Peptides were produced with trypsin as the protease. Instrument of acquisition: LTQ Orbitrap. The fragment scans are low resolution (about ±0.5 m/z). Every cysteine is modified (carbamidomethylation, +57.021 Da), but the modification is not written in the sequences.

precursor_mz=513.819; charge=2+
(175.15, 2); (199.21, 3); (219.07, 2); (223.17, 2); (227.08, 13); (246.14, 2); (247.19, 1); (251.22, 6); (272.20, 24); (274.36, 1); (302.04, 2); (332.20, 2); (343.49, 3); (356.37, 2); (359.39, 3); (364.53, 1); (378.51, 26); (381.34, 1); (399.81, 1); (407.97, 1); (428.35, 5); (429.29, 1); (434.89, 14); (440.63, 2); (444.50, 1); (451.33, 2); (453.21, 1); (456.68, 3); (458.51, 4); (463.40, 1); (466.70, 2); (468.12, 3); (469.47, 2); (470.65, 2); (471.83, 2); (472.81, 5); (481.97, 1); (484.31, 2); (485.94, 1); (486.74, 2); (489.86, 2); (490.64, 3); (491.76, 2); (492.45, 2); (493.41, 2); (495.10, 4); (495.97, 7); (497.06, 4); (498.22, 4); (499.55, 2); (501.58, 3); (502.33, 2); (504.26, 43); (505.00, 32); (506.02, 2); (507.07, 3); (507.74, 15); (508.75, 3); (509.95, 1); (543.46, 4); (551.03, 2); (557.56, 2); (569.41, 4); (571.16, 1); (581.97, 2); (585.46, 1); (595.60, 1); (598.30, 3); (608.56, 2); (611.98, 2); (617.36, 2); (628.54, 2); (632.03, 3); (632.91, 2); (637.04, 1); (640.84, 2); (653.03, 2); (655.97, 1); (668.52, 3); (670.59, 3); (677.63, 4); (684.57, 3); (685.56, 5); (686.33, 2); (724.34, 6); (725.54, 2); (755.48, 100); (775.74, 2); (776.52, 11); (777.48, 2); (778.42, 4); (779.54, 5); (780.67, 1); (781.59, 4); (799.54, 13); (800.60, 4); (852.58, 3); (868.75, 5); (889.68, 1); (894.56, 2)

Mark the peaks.
y1 = 175.15 | y3 = 359.39 | y4 = 458.51 | y7 = 755.48 | y7++ = 378.51 | y8 = 868.75 | y8++ = 434.89 | b3 = 272.20 | b6 = 569.41 | b7 = 668.52 | b8 = 781.59 | b9 = 852.58 | parent-H2O++ = 505.00

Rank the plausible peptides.
SAIPSLVLAR [0.99]

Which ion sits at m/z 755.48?
The identity of the m/z 755.48 peak is y7: the last 7 residues (PSLVLAR), charge 1+.

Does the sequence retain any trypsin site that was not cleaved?
None.

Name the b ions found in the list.
b3, b6, b7, b8 and b9.